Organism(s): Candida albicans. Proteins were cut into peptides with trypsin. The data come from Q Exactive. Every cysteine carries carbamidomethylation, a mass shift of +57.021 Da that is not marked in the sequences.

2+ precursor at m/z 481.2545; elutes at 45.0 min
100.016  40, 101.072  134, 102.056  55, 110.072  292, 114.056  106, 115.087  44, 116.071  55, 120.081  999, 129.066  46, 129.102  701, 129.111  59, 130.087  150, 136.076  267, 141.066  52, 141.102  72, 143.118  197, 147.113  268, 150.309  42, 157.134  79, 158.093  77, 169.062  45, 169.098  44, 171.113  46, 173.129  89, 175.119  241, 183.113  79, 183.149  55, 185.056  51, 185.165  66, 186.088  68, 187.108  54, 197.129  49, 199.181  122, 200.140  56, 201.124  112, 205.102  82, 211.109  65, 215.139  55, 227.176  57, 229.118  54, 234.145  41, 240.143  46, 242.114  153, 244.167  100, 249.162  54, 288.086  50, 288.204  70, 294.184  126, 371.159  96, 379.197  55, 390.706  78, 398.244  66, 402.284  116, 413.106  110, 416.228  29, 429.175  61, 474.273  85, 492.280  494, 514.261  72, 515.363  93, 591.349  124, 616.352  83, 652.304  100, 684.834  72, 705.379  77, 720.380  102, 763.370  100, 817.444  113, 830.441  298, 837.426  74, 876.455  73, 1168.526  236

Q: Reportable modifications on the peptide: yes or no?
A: Yes. On the peptide: acetylation on the N-terminus.

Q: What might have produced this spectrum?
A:
1. [Acetyl]-AQEVPTFK, probability 0.99

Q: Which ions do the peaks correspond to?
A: imm. F (120.081) | y1-H2O+ (129.102) | y4+ (492.280) | y7-H2O+ (830.441) | y1+ (147.113) | b2+ (242.114) | y1-NH3+ (130.087) | imm. Q (101.072) | y2+ (294.184) | y5+ (591.349) | b1+ (114.056) | y6+ (720.380) | b3+ (371.159) | y4-H2O+ (474.273) | imm. E (102.056)

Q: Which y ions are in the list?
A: y1, y2, y4, y5 and y6.

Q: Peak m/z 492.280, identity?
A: The ion y4+ accounts for m/z 492.280: the last 4 residues (PTFK), charge 1+.

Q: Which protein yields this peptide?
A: GTP-binding nuclear protein (GSP1, Q59P43), residues 2 to 9.